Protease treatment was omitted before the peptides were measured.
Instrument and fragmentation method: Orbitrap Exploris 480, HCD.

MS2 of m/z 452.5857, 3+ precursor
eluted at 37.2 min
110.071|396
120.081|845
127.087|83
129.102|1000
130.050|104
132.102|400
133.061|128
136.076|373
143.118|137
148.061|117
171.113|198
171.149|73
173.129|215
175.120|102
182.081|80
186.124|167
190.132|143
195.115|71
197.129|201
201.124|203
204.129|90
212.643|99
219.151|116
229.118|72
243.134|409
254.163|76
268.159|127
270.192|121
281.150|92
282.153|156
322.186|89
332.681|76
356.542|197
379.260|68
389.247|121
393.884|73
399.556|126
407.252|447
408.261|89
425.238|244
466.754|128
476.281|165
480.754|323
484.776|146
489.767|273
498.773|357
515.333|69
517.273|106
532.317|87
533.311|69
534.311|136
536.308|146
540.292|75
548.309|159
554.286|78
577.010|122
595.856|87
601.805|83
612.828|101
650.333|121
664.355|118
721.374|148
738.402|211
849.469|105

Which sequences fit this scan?
1) RLHQEGKFVEL, probability 99%

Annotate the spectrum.
110.071: immonium H
120.081: immonium F
127.087: b(2)-NH3²⁺
132.102: y(1)
186.124: GK internal
201.124: VE-CO internal
204.129: b(3)²⁺
229.118: VE internal
243.134: y(2)-H2O
268.159: b(4)²⁺
270.192: b(2)
332.681: b(5)²⁺
379.260: a(3)
407.252: b(3)
425.238: b(7)²⁺
489.767: b(8)-H2O²⁺
498.773: b(8)²⁺
548.309: b(9)²⁺
612.828: b(10)²⁺
664.355: b(5)
721.374: b(6)
849.469: b(7)

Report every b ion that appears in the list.
b2, b3, b4, b5, b6, b7, b8, b9 and b10.

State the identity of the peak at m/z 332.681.
At m/z 332.681 the ion is b(5)²⁺, which denotes the first 5 residues (RLHQE), charge 2+.

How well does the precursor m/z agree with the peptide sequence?
Theoretical m/z 452.5859; mass error -0.3 ppm.

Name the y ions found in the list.
y1.